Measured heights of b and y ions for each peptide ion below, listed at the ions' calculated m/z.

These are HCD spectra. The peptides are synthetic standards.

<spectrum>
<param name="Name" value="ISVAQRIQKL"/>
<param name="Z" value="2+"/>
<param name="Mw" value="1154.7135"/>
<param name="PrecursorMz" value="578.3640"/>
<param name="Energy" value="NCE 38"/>
<mz>132.102 201.123 260.197 300.192 328.198 371.229 388.255 393.253 428.772 478.306 501.340 512.817 521.822 655.389 657.441 768.473 785.499 856.536 896.531 955.605 1024.626 1042.637</mz>
<intensity>2.8 33.0 21.2 3.0 1.1 7.1 3.1 1.3 6.1 5.6 2.1 1.7 10.0 25.3 13.6 12.4 31.9 100.0 12.3 50.4 5.8 86.0</intensity>
<ann>"y1" "b2" "y2" "b3" "b6++" "b4" "y3" "y6++" "y7++" "y8++" "y4" "b9++" "y9++" "b6" "y5" "b7" "y6" "y7" "b8" "y8" "b9" "y9"</ann>
</spectrum>

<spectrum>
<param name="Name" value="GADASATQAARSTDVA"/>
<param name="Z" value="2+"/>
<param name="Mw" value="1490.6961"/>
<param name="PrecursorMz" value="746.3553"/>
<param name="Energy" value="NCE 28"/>
<mz>129.066 189.123 244.093 304.150 315.130 402.162 473.199 492.230 500.744 544.260 574.247 594.784 648.331 652.297 701.831 719.368 773.342 790.405 844.380 918.464 1000.481 1019.512 1087.513 1177.581 1188.560 1303.587</mz>
<intensity>7.8 13.1 8.9 2.9 37.8 3.8 8.0 3.9 5.2 2.5 5.5 3.2 17.1 100.0 18.9 28.4 7.2 37.0 5.8 32.4 13.4 34.6 5.0 15.4 6.5 14.7</intensity>
<ann>"b2" "y2" "b3" "y3" "b4" "b5" "b6" "y5" "b11++" "b12++" "b7" "b13++" "y6" "b14++" "b15++" "y7" "b9" "y8" "b10" "y9" "b11" "y10" "b12" "y12" "b13" "b14"</ann>
</spectrum>

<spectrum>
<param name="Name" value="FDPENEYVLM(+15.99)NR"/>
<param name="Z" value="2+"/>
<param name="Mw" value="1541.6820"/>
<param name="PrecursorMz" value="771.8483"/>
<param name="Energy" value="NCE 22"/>
<mz>175.119 263.103 289.162 360.155 436.197 489.198 549.281 592.274 603.241 640.801 648.350 698.314 732.284 811.413 895.347 940.456 994.415 1054.499 1107.499 1183.541 1254.535 1280.594 1368.578 1395.621</mz>
<intensity>0.6 2.7 2.0 0.4 3.8 1.5 8.3 0.1 1.4 100.0 5.7 3.3 4.1 8.1 1.9 2.8 3.0 4.3 1.1 1.0 0.5 3.0 0.1 0.1</intensity>
<ann>"y1" "b2" "y2" "b3" "y3" "b4" "y4" "y9++" "b5" "y10++" "y5" "y11++" "b6" "y6" "b7" "y7" "b8" "y8" "b9" "y9" "b10" "y10" "b11" "y11"</ann>
</spectrum>

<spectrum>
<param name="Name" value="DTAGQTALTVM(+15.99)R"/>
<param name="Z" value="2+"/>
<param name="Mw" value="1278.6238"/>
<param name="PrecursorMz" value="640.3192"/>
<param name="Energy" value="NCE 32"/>
<mz>175.119 217.082 288.119 322.154 345.140 421.223 473.199 522.270 574.247 635.354 645.284 706.392 807.439 935.498 992.519 1063.556</mz>
<intensity>12.3 33.6 13.0 14.0 20.7 19.9 9.3 62.4 7.8 63.7 4.2 71.1 100.0 22.8 48.5 13.9</intensity>
<ann>"y1" "b2" "b3" "y2" "b4" "y3" "b5" "y4" "b6" "y5" "b7" "y6" "y7" "y8" "y9" "y10"</ann>
</spectrum>

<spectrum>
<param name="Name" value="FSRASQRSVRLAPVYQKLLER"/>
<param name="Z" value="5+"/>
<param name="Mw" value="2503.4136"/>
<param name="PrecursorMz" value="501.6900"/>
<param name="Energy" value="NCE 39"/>
<mz>175.119 235.108 265.668 304.162 329.716 391.209 392.551 417.246 430.246 453.925 460.738 462.246 475.277 486.276 519.299 530.330 549.278 573.338 573.653 588.323 616.339 644.865 658.425 659.038 680.384 728.910 743.449 757.445 778.444 786.483 859.976 924.005 949.547</mz>
<intensity>88.7 2.8 1.6 25.3 3.4 3.9 17.8 100.0 7.0 42.1 2.0 1.0 1.3 43.4 61.9 90.3 1.8 4.4 20.1 1.8 17.0 1.9 24.6 4.8 1.4 6.6 3.7 3.4 16.8 4.9 5.5 1.5 1.7</intensity>
<ann>"y1" "b2" "y4++" "y2" "y5++" "b3" "b10+++" "y3" "b11+++" "b12+++" "b8++" "b4" "y7++" "b13+++" "b14+++" "y4" "b5" "y9++" "b15+++" "b10++" "b16+++" "b11++" "y5" "b17+++" "b12++" "b13++" "y12++" "y19+++" "b14++" "y6" "b15++" "b16++" "y7"</ann>
</spectrum>

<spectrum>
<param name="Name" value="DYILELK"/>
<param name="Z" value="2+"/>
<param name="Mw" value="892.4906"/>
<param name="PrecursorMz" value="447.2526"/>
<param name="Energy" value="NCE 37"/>
<mz>147.113 260.197 279.098 389.239 392.182 502.324 615.408</mz>
<intensity>49.5 100.0 30.6 22.1 3.9 61.0 43.5</intensity>
<ann>"y1" "y2" "b2" "y3" "b3" "y4" "y5"</ann>
</spectrum>

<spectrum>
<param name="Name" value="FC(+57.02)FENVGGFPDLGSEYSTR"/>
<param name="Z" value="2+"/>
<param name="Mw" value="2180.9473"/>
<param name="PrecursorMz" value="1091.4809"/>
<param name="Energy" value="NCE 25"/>
<mz>175.119 276.167 308.106 455.175 526.262 584.217 698.260 742.337 797.329 799.358 912.442 937.931 1027.469 1058.440 1124.522 1271.590 1328.612 1383.604 1385.633 1484.702 1598.745 1874.856</mz>
<intensity>2.8 2.5 10.9 3.3 3.6 8.9 7.2 2.9 26.0 18.7 8.9 4.5 3.1 22.0 100.0 9.6 13.4 2.8 80.4 8.5 11.0 3.5</intensity>
<ann>"y1" "y2" "b2" "b3" "y4" "b4" "b5" "y6" "b6" "y7" "y8" "y17++" "y9" "b9" "y10" "y11" "y12" "b12" "y13" "y14" "y15" "y17"</ann>
</spectrum>

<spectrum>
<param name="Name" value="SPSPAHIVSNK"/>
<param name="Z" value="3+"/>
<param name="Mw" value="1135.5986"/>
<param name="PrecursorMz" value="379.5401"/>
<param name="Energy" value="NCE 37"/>
<mz>147.113 185.092 261.156 272.124 289.140 348.188 349.203 384.722 433.248 440.214 447.256 476.764 560.340 697.399 768.436 865.489</mz>
<intensity>47.5 100.0 37.1 7.3 1.8 72.2 46.4 12.5 21.3 3.7 69.3 6.9 38.1 22.8 15.4 4.7</intensity>
<ann>"y1" "b2" "y2" "b3" "b6++" "y3" "y6++" "y7++" "y8++" "b5" "y4" "y9++" "y5" "y6" "y7" "y8"</ann>
</spectrum>

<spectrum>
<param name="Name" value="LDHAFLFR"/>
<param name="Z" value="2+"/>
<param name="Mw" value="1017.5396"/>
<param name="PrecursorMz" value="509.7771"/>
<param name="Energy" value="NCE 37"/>
<mz>175.119 219.111 229.118 322.187 366.177 395.722 435.271 437.214 453.235 582.340 584.283 653.377 697.367 790.436 905.463</mz>
<intensity>26.3 7.1 1.8 9.9 19.5 29.1 13.5 3.9 6.4 63.9 3.9 100.0 0.9 14.6 5.8</intensity>
<ann>"y1" "b4++" "b2" "y2" "b3" "y6++" "y3" "b4" "y7++" "y4" "b5" "y5" "b6" "y6" "y7"</ann>
</spectrum>

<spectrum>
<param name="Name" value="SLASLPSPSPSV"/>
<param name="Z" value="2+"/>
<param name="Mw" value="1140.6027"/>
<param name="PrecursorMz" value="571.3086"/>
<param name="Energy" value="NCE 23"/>
<mz>201.123 272.160 472.277 670.341 783.425 870.457 941.494</mz>
<intensity>99.5 36.5 21.8 76.5 16.1 47.0 100.0</intensity>
<ann>"b2" "b3" "b5" "y7" "y8" "y9" "y10"</ann>
</spectrum>